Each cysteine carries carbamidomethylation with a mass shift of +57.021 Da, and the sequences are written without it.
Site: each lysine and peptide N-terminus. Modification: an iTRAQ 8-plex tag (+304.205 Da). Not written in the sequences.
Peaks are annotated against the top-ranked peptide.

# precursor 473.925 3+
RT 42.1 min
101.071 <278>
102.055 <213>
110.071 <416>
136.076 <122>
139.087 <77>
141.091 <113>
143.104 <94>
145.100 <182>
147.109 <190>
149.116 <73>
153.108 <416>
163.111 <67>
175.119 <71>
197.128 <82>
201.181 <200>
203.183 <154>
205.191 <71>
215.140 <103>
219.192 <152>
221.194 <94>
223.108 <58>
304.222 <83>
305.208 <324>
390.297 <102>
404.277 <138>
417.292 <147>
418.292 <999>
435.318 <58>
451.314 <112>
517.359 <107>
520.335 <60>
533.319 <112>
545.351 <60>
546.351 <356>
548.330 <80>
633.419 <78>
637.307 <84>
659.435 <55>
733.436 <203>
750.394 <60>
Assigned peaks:
102.055 E immonium
110.071 H immonium
175.119 y1
404.277 b1
533.319 b2
637.307 y4
750.394 y5
Peptide call: VEHIEWFR
ID confidence: 90%
Other candidates: nothing close
Mods: only the fixed ones | Chemical formula: C60[13C]7H98N17[15N]O16 | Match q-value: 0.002 | Protein: Small ribosomal subunit protein mS31 (MRPS31, A0A452ECC8) | Location: 361-368 | Species: Capra hircus

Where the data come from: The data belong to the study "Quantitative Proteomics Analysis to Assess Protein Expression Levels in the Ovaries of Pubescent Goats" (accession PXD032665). Biological source: Capra hircus. Sample conditions: strain: Anhui white goat; material: ovary; itraq mix: prepubertal and pubertal ovaries. The protease used was trypsin. Instrument for these spectra: Q Exactive HF.